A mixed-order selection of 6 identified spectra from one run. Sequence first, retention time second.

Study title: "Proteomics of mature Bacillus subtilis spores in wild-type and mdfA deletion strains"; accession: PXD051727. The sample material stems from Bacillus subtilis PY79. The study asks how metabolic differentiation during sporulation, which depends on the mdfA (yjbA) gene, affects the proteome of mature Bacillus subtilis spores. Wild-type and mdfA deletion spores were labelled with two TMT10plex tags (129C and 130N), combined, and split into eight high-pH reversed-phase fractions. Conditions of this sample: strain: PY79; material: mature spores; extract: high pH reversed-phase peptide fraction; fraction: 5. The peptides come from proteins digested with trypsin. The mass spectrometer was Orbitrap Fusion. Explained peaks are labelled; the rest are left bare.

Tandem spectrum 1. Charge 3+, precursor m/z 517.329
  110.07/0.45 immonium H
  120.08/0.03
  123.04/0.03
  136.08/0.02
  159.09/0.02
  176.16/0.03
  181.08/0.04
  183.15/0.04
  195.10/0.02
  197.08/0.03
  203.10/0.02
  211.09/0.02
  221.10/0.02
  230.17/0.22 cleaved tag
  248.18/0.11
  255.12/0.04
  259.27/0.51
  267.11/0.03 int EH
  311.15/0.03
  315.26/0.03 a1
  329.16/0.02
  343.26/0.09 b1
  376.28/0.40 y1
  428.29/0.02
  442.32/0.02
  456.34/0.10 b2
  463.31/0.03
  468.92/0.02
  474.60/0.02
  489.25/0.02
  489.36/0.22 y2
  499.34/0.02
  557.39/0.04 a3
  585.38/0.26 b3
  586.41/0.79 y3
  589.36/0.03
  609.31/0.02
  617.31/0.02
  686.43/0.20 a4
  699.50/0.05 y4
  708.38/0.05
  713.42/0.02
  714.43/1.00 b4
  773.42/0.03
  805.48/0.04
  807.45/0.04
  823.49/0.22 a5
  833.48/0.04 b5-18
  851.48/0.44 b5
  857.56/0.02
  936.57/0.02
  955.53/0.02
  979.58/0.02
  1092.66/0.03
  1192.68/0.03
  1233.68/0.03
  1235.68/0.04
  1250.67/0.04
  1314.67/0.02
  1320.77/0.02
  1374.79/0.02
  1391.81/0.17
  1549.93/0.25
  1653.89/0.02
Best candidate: (tmt)-LLEEHLPLK(tmt)
Match confidence: confident
Could also be: none close
Eluted at 65.7 min

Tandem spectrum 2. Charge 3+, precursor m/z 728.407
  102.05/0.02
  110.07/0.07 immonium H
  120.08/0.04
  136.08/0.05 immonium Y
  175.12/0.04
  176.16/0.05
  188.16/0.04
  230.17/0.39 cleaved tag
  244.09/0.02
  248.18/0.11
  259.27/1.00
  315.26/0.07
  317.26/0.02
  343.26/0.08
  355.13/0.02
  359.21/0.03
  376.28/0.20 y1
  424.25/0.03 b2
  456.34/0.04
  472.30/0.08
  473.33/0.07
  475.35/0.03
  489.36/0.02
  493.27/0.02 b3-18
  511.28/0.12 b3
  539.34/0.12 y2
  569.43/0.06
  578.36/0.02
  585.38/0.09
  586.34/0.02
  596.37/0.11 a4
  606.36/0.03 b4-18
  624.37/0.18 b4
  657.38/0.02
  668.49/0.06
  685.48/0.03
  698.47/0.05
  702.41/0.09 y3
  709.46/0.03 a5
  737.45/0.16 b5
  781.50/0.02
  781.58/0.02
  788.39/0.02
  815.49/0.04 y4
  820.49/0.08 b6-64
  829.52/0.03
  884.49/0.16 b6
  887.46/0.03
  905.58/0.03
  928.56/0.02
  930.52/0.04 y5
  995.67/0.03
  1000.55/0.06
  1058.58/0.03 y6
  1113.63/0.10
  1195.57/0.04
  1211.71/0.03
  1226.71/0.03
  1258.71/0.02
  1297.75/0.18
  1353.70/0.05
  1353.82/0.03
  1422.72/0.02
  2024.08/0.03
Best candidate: (tmt)-GHSILM(ox)IQQDLYYK(tmt)
Match confidence: probable
Could also be: none close
Eluted at 69.5 min

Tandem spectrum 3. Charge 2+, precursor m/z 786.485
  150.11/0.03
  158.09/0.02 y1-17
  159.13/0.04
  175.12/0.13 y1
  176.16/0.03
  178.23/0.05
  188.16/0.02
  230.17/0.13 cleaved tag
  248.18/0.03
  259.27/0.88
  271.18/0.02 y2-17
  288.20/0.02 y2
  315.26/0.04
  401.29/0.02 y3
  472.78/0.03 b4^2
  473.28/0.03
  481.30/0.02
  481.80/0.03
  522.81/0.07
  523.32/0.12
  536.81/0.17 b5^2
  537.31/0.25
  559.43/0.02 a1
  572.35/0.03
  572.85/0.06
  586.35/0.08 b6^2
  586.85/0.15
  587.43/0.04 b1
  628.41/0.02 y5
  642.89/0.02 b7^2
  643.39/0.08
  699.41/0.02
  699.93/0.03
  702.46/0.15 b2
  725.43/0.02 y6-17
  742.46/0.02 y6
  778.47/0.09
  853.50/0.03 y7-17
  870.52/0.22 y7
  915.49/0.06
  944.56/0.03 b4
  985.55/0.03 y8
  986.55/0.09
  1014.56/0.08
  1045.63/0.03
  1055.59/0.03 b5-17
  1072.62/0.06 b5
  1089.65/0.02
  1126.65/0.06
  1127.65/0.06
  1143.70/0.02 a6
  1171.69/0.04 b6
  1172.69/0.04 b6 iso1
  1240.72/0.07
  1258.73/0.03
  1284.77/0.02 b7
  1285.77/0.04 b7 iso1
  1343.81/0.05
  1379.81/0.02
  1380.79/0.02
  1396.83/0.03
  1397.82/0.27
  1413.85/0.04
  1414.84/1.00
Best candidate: (tmt)-K(tmt)DQNQVILR
Match confidence: confident
Could also be: none close
Eluted at 33.2 min

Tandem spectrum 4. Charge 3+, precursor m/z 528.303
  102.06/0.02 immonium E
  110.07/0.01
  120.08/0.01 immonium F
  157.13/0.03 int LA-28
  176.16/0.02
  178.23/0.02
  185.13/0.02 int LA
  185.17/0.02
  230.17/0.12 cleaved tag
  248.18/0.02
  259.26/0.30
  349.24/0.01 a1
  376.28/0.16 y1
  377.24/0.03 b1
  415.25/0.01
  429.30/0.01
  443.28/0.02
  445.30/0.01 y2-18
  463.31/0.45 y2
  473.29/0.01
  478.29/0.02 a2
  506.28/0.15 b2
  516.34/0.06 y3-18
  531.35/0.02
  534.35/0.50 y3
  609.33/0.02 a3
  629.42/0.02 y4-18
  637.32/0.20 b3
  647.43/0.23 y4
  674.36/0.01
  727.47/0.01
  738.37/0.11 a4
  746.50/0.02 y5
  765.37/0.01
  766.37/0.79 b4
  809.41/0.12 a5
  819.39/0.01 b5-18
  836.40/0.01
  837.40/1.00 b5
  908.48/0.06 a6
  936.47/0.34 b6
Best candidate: (tmt)-FEMEAVLASK(tmt)
Match confidence: confident
Could also be: none close
Eluted at 77.7 min

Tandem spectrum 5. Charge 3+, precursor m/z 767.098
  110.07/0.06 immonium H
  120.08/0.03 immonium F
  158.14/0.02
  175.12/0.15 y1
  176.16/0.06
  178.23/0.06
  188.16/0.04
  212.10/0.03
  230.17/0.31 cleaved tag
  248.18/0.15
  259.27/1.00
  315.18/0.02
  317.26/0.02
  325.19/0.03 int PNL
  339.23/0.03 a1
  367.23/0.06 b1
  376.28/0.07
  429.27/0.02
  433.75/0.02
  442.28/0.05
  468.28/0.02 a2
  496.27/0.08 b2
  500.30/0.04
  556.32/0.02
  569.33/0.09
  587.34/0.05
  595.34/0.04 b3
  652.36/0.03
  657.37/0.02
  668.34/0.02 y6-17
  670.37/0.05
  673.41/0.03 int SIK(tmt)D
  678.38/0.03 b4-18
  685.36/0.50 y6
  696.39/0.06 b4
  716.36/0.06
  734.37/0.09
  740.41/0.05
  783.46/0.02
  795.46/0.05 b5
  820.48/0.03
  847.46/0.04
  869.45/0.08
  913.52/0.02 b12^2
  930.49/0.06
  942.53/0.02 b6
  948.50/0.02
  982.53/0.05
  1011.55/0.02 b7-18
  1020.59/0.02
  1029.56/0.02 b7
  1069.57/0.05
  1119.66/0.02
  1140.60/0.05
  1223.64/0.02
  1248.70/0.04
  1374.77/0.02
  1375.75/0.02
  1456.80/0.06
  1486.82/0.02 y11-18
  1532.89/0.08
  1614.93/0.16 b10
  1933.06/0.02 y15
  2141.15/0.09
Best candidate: (tmt)-HEVTVFSIK(tmt)DPNLADR
Match confidence: confident
Could also be: none close
Eluted at 58.1 min

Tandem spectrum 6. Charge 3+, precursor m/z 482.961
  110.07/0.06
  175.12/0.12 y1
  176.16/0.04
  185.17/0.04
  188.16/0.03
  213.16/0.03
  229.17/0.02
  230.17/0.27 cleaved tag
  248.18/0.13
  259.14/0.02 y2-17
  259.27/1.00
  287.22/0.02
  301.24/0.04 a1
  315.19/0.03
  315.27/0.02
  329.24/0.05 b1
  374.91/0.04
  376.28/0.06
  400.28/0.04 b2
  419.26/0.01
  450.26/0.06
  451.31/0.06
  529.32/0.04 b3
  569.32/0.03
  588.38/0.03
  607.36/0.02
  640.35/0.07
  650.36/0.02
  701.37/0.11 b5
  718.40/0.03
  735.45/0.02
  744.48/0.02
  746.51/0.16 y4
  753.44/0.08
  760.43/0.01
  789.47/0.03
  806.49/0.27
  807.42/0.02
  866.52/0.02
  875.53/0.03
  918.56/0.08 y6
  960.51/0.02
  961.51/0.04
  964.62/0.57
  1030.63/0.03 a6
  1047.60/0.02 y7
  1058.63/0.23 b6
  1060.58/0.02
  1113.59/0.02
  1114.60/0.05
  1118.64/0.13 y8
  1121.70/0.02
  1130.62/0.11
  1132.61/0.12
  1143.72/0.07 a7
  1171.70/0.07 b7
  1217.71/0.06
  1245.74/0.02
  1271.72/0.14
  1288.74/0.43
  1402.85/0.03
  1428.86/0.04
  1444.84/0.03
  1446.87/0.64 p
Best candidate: (tmt)-VAEGDK(tmt)ITR
Match confidence: confident
Could also be: none close
Eluted at 29.2 min